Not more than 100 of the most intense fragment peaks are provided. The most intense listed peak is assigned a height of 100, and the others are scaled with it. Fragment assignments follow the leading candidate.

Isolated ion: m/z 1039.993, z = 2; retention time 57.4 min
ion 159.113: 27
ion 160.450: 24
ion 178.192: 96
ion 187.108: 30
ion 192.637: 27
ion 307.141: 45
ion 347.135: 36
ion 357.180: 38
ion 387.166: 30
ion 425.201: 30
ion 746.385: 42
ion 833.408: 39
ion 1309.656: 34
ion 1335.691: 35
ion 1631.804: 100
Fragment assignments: 159.113 (a(2)+), 187.108 (b(2)+), 347.135 (b(3)+), 746.385 (y(6)+), 833.408 (y(7)+), 1631.804 (y(15)+)
Peptide: SVC(+57.02)TPQNSTSALSFHDLSK
Conf.: 0.90
Chemical formula: C87H139N25O32S
Matched intensity: 43%
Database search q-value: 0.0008
Source protein: Bridge-like lipid transfer protein family member 1 (BLTP1, Q2LD37)
Residues: 2528-2546
Residues whose order the peaks leave open: S1-V2, P5-L12, F14-K19

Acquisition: The biological material was derived from Homo sapiens. Sample details: material: retinal pigment epithelium, organelle-enriched fraction; clinical group: no AMD (Minnesota Grading System stage 1). Proteins were proteolysed with trypsin. Tandem mass spectra were obtained on Orbitrap Fusion Lumos.